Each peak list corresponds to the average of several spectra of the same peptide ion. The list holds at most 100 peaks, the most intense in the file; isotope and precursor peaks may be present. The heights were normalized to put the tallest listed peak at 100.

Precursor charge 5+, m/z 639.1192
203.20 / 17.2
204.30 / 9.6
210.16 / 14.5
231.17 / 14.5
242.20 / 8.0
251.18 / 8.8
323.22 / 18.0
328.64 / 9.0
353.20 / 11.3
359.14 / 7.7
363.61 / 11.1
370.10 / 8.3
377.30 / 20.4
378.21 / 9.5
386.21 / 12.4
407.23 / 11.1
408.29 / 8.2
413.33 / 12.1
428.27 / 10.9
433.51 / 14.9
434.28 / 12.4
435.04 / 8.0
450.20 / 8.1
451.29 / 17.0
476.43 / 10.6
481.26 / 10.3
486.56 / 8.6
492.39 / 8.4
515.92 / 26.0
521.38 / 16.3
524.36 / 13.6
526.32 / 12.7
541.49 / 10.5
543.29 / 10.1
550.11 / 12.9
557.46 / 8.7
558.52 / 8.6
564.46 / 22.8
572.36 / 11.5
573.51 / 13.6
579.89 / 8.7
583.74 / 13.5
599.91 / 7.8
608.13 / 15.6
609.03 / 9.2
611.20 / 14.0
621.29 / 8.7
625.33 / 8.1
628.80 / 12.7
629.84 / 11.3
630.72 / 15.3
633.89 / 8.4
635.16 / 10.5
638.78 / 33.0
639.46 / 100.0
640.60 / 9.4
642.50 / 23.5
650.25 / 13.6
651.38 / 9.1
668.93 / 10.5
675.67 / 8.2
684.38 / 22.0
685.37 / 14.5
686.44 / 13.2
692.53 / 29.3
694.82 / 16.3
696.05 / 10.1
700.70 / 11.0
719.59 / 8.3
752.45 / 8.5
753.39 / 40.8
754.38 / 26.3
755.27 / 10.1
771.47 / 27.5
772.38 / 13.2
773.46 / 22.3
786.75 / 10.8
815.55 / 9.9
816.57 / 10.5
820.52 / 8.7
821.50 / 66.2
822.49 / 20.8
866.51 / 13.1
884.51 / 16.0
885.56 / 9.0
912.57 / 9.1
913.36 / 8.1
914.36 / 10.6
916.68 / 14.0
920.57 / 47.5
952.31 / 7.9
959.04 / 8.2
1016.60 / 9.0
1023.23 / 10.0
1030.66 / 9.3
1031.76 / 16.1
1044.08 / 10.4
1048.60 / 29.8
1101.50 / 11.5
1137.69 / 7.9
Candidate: IHGVNYSISSAC(cam)ATSAHC(cam)IGNAVEQIQL(+6)GK [99%]
Modified residues: carbamidomethylation on C12, carbamidomethylation on C18 and a heavy SILAC label on L28; Share of listed intensity explained: 28%; Bond coverage: 16 of 29; Source protein: 3-oxoacyl-[acyl-carrier-protein] synthase 1 (fabB, P0A953)
Annotated peaks: 323.22 y3, 451.29 y4, 564.46 y5, 692.53 y6, 821.50 y7, 920.57 y8, 916.68 y17²⁺, 952.31 y18²⁺, 251.18 b2, 407.23 b4, 521.38 b5, 684.38 b6, 771.47 b7, 386.21 b7²⁺, 884.51 b8, 959.04 b18²⁺, 1044.08 b20²⁺, 753.39 b7-H2O, 772.38 b7 isotope, 885.56 b8 isotope

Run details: The sample is from Escherichia coli. The technique used to fragment the peptides was HCD. Fragments were measured at unit resolution, so match them within 0.5 m/z.